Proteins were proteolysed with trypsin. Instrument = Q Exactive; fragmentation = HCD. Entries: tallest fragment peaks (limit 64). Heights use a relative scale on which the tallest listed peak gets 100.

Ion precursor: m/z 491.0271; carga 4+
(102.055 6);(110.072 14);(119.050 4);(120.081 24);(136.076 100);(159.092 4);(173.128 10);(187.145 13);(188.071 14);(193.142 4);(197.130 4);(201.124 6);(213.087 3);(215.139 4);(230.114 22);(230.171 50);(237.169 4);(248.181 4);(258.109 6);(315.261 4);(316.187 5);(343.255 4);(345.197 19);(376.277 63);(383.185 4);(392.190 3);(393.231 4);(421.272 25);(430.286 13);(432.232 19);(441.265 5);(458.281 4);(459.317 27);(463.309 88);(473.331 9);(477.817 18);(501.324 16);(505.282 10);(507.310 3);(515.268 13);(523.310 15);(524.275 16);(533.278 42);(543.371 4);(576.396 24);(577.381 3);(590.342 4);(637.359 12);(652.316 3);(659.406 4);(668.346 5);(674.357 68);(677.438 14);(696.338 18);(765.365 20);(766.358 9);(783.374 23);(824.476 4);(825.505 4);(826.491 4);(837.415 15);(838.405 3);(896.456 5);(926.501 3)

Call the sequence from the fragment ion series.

The uncharged mass of the precursor at m/z 491.0271 (4+) is 1960.079 Da.

y series read C-terminus first; origin at water plus a proton (19.018):
y1 376.277: +357.259 = K(+229.16)
y2 463.309: +87.032 = S
y3 576.396: +113.087 = L/I
y4 677.438: +101.042 = T
Going from the last y ion to the whole peptide (MH+): 1283.65 = a gap of unknown composition

In the b series, reading runs from the N-terminus and begins at a proton (1.007):
b1 345.197: +344.190 = D with the terminal +229.16
b2 432.232: +87.035 = S
b3 533.278: +101.046 = T
b4 696.338: +163.060 = Y
b5 783.374: +87.036 = S
b6 896.456: +113.082 = L/I

Between the cleavages of b 896.456 and y 677.438, by the precursor mass: 388.20 = a gap of unknown composition

Reading, N- to C-terminus: [TMT6plex]-DSTYSL<388.20>TLSK[TMT6plex] (unresolved stretches are given as masses). I and L are not distinguished.

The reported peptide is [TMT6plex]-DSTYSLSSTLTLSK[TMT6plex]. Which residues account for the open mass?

SSTL weighs 388.196, for the gap of 388.20.
Total: 1960.077 Da calculated, 1960.079 Da from the precursor.

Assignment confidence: high
What each peak is:
  136.08 immonium Y
  173.13 SL-CO internal
  187.15 TL-CO internal
  197.13 TL-H2O internal
  201.12 SL internal
  215.14 TL internal
  230.17 whole tag
  316.19 TLT internal
  345.20 b1
  376.28 y1
  432.23 b2
  463.31 y2
  505.28 a3
  515.27 b3-H2O
  533.28 b3
  576.40 y3
  668.35 a4
  677.44 y4
  696.34 b4
  765.37 b5-H2O
  783.37 b5
  896.46 b6